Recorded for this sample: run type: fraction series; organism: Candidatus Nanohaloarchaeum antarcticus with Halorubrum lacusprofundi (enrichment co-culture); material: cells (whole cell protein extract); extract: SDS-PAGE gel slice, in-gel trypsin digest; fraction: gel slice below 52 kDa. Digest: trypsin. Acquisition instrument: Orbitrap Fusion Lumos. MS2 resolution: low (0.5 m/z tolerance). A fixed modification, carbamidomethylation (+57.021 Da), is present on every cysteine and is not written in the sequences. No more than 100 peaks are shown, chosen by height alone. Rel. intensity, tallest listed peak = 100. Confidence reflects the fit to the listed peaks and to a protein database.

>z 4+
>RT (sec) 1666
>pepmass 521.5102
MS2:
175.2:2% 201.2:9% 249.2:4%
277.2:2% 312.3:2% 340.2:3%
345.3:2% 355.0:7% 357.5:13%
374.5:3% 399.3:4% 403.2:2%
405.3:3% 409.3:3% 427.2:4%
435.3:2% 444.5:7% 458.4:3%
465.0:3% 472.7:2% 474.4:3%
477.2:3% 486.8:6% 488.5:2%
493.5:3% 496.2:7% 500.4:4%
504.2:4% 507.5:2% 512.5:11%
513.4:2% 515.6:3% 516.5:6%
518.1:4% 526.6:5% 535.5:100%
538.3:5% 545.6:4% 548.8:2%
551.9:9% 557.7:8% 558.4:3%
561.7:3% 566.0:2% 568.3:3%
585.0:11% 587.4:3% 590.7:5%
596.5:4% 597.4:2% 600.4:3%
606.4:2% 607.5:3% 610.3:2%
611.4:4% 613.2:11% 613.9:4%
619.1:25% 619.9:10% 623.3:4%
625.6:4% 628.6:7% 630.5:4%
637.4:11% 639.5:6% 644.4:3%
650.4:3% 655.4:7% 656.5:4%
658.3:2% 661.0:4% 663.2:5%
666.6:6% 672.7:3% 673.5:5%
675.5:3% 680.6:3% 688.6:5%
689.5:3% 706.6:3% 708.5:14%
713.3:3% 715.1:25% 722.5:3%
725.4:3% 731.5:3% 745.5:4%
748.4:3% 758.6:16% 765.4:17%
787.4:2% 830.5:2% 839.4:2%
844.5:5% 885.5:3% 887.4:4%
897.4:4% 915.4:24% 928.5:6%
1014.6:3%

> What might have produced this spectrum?
DLSDHSPYVPGRGVEEVAR [confident, 99%]

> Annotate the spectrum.
175.2 y1, 201.2 a2, 345.3 y3, 357.5 y10+++, 474.4 y4, 535.5 y10++, 551.9 y15+++, 568.3 b5, 585.0 y11++ or b11++, 619.1 y17+++, 637.4 b6-H2O or b18+++, 655.4 b6, 656.5 b6 iso1, 715.1 y13++, 758.6 y14++, 915.4 b8 or y8, 1014.6 b9

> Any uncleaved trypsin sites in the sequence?
1, after R12.

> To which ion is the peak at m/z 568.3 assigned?
The ion b5 accounts for m/z 568.3: the first 5 residues (DLSDH), charge 1+.